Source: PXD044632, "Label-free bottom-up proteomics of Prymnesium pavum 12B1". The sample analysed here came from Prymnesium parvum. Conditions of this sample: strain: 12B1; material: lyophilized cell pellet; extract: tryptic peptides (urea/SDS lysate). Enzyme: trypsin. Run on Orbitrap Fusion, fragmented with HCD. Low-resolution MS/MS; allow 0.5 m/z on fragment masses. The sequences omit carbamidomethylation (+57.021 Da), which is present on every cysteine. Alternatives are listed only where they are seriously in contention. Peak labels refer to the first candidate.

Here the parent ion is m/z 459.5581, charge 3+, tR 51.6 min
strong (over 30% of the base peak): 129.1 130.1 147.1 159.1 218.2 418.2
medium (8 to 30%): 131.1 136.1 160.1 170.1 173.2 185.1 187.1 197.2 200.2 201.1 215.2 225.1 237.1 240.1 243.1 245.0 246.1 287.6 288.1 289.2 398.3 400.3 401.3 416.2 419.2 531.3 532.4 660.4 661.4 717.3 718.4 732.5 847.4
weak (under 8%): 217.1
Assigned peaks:
y1 147.1
y2 218.2
y3 289.2
y4 418.2
y5 531.3
y6 660.4
b4 416.2
b6 717.3
y1-H2O 129.1
y2-H2O 200.2
y2-NH3 201.1
b4-H2O 398.3
imm W 159.1
Candidate: KEGTWDEIEAAK (almost certain)
PTMs: none; Calculated mass: 1375.6620 Da; Error: -6.9 ppm; Intensity explained: 48%; Bonds covered: 7 of 11; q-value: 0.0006; Protein's organism: Prymnesium parvum